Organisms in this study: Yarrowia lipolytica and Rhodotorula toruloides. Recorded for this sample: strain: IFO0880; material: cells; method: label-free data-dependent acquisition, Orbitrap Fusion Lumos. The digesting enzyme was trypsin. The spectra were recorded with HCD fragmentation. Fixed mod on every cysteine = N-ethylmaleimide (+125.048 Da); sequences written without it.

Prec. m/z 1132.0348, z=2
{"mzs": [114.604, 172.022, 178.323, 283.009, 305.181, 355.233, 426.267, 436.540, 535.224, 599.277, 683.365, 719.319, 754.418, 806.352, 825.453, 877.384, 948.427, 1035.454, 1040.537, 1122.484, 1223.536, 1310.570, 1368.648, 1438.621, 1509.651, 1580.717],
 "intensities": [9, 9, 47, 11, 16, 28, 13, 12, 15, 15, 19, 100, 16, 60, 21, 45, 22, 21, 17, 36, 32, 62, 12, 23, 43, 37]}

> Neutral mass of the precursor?
2262.055 Da, where the mass equals 2 times (m/z − 1.00728).

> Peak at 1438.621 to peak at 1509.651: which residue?
A gap of 71.030 fits alanine (A), residue mass 71.037.

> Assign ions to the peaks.
| m/z | ion |
|---|---|
| 305.181 | y3 |
| 719.319 | y7 |
| 806.352 | y8 |
| 877.384 | y9 |
| 948.427 | y10 |
| 1035.454 | y11 |
| 1122.484 | y12 |
| 1223.536 | y13 |
| 1310.570 | y14 |
| 1438.621 | y15 |
| 1509.651 | y16 |
| 1580.717 | y17 |
| 355.233 | b3 |
| 426.267 | b4 |
| 683.365 | b6 |
| 754.418 | b7 |
| 825.453 | b8 |
| 1040.537 | b10 |

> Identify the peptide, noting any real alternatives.
IIQAQEAAQSTSSAASPSDDTGK
Match probability: 99%

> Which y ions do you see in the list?
y3, y7, y8, y9, y10, y11, y12, y13, y14, y15, y16 and y17.

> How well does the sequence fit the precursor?
The calculated value is m/z 1132.0379, and the resulting error is -2.7 ppm.